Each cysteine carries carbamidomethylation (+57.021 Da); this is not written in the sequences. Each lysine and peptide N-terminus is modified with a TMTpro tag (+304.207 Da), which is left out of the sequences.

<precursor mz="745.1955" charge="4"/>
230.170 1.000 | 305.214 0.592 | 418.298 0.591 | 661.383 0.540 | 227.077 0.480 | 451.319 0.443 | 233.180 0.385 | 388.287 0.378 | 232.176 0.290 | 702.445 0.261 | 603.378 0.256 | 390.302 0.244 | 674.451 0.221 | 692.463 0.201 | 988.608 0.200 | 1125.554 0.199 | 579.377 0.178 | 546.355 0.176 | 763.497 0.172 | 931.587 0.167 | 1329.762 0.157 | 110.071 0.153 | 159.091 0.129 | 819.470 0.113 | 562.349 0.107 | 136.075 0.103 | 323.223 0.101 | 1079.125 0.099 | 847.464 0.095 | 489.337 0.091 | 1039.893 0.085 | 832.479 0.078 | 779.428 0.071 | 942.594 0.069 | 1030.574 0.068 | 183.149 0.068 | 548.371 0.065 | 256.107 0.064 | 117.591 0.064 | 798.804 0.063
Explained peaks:
451.319,y1
579.377,y2
692.463,y3
763.497,y4
931.587,y6
988.608,y7
418.298,b1
546.355,b2
661.383,b3
847.464,b4
1125.554,b6
779.428,b7^2
562.349,y2-NH3
674.451,y3-H2O
702.445,y8-NH3^2
390.302,a1
819.470,a4
136.075,Imm-Y
159.091,Imm-W
305.214,intact tag
Potential peptides:
1) IQDWYDKKGPAAIQK [0.99]
Modified residues: only the fixed ones
Elemental formula: C113[13C]28H225N25[15N]8O35
Mass error: -0.5 ppm
Backbone bonds with an ion: 12 of 14
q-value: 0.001
Source protein: Keratin, type I cytoskeletal 9 (KRT9, P35527)
Observed mass: 2976.753 Da
Residues the ladder does not order: Y5-D6, P10-A11

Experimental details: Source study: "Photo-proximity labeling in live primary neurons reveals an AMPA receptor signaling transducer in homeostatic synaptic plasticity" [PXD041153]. Species sampled: Rattus norvegicus. Recorded for this sample: material: primary neurons. Protein cleavage by trypsin. Spectrometer: Orbitrap Exploris 480. Fragment peaks have been charge-reduced to 1+ wherever their charge could be determined.